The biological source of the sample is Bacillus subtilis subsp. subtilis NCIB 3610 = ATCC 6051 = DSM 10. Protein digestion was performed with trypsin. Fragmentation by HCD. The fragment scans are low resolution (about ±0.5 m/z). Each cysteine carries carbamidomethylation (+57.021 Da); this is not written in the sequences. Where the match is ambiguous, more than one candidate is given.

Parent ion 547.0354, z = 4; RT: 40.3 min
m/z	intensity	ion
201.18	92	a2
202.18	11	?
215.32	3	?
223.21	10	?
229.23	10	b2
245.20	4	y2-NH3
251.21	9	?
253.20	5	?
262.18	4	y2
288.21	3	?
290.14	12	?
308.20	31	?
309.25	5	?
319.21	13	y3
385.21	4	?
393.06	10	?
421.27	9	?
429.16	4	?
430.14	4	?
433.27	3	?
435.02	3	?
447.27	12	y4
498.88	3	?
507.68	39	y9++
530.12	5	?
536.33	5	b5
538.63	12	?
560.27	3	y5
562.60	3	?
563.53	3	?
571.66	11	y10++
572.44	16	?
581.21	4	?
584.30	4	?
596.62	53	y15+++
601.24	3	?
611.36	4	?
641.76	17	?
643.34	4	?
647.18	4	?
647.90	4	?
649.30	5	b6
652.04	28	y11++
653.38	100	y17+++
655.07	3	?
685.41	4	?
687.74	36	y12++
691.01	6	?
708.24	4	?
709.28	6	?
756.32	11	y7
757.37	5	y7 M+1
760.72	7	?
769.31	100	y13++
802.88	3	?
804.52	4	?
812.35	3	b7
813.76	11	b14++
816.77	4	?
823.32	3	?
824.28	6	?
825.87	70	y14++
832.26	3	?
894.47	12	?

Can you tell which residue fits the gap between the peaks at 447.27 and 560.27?
Observed 113.00, residue mass 113.08, matched to leucine or isoleucine (L/I).

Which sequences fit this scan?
{"DLGLHIYACETRPVLQGSR": 0.99}

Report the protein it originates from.
Methylthioribose-1-phosphate isomerase (mtnA, O31662), residues 184 to 202.